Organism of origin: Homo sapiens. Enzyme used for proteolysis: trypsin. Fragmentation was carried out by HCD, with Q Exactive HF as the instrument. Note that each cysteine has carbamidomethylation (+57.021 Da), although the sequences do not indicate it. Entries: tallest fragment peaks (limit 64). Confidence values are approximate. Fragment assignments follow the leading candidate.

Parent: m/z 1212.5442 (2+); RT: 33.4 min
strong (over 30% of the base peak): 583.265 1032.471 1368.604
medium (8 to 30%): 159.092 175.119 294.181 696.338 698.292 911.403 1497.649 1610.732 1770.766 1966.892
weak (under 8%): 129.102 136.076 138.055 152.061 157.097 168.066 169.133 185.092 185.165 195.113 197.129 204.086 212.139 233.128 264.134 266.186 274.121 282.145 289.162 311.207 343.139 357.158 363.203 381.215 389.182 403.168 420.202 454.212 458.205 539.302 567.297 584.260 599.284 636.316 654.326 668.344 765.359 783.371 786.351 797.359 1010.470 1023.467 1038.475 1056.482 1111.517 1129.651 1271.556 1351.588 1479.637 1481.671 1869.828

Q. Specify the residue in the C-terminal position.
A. Arginine (R)

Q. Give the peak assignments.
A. y11+ at 1368.604, y17++ at 1032.471, y4+ at 583.265, internal PPVCLE at 696.338, y12+ at 1497.649, internal PPV at 294.181, y14+ at 1770.766, imm(W) at 159.092, y13+ at 1610.732, y7+ at 911.403, y16+ at 1966.892, y5+ at 698.292, y1+ at 175.119, internal PPVC at 454.212, internal PPVCL at 567.297, b3-H2O+ at 343.139, b6+ at 654.326, y8+ at 1010.470, internal SP at 185.092, internal PVC at 357.158, internal SP-CO at 157.097, y9+ at 1111.517, internal PVCLE at 599.284, y6+ at 797.359, y3+ at 420.202, b6-H2O+ at 636.316, imm(Y) at 136.076, b9+ at 1056.482, y11-NH3+ at 1351.588, internal CLE at 403.168, internal SPP at 282.145, internal SPPV at 381.215, internal SPP-H2O at 264.134, y12-H2O+ at 1479.637, internal PV-CO at 169.133, y2+ at 289.162, internal PP at 195.113, y17-H2O++ at 1023.467, y15+ at 1869.828, y10+ at 1271.556, b9-H2O+ at 1038.475, internal PV at 197.129, b2+ at 274.121, b4+ at 458.205

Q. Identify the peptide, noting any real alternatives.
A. WSSPPVCLEPCTVNVDYMNR
Confidence in the match: very high, 99%

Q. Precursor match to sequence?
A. Calculated m/z 1212.5427 implies an error of +1.2 ppm.

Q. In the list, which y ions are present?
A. y1, y2, y3, y4, y5, y6, y7, y8, y9, y10, y11, y12, y13, y14, y15, y16 and y17.

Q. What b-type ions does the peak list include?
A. b2, b4, b6 and b9.

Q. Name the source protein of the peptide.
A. Coagulation factor XIII B chain (F13B, P05160), residues 444 to 463.